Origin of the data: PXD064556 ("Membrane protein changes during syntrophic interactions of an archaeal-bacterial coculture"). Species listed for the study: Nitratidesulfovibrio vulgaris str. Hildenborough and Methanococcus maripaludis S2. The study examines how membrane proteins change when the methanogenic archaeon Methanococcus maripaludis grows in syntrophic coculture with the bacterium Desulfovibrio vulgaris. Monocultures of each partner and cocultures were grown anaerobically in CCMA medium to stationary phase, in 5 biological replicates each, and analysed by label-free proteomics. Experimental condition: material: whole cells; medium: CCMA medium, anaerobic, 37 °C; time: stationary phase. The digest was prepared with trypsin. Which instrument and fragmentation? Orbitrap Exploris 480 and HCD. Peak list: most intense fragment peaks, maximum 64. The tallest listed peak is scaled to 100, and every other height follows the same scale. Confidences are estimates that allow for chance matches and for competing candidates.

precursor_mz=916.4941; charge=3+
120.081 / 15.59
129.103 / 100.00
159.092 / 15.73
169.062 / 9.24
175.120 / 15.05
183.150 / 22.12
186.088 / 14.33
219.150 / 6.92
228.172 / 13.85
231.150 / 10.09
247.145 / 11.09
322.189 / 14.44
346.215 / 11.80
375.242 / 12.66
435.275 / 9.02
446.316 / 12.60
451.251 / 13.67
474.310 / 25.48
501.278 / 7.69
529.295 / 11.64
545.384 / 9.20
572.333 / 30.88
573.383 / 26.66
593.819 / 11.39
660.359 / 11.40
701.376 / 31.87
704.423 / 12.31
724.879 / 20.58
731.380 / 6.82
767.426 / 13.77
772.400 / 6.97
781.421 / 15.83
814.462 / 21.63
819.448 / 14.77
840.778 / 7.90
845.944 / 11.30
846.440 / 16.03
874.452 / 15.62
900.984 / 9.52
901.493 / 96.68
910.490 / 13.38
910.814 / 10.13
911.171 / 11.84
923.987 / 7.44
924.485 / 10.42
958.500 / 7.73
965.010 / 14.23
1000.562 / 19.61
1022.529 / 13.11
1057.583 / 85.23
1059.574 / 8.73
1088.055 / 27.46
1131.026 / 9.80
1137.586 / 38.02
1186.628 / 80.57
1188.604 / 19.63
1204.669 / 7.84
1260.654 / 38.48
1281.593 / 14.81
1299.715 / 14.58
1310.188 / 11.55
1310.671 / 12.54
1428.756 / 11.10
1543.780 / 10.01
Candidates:
1) KVFVVMDKSGIDEIEGVSIEHLFR: 0.99
Elemental formula: C124H199N31O37S | Calculated monoisotopic mass: 2746.4364 Da | Share of listed intensity explained: 76% | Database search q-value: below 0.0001 | Source protein: Transcriptional regulator GfcR (gfcR, Q6M139) | Location: 174-197 | Organism: Methanococcus maripaludis
Fragment annotation: immonium F at 120.08 | y1+ at 175.12 | int. VF-CO at 219.15 | b2+ at 228.17 | int. VF at 247.15 | y2+ at 322.19 | int. VFV at 346.22 | b3+ at 375.24 | y3+ at 435.28 | a4+ at 446.32 | y7++ at 451.25 | b4+ at 474.31 | y9++ at 529.30 | a5+ at 545.38 | y4+ at 572.33 | b5+ at 573.38 | y10++ at 593.82 | b12++ at 660.36 | y5+ at 701.38 | b6+ at 704.42 | b13++ at 724.88 | y13++ at 772.40 | b14++ at 781.42 | y6+ at 814.46 | b7+ at 819.45 | b15++ at 845.94 | b15++ 13C at 846.44 | b16++ at 874.45 | y7+ at 901.49 | precursor-H2O+++ at 910.49 | precursor-NH3+++ at 910.81 | b17++ at 923.99 | b17++ 13C at 924.49 | b18-H2O++ at 958.50 | y17++ at 965.01 | y8+ at 1000.56 | y18++ at 1022.53 | y9+ at 1057.58 | y19++ at 1088.06 | y20++ at 1137.59 | y10+ at 1186.63 | b11+ at 1204.67 | y22++ at 1260.65 | y11+ at 1299.72 | y23++ at 1310.19 | y12+ at 1428.76 | y13+ at 1543.78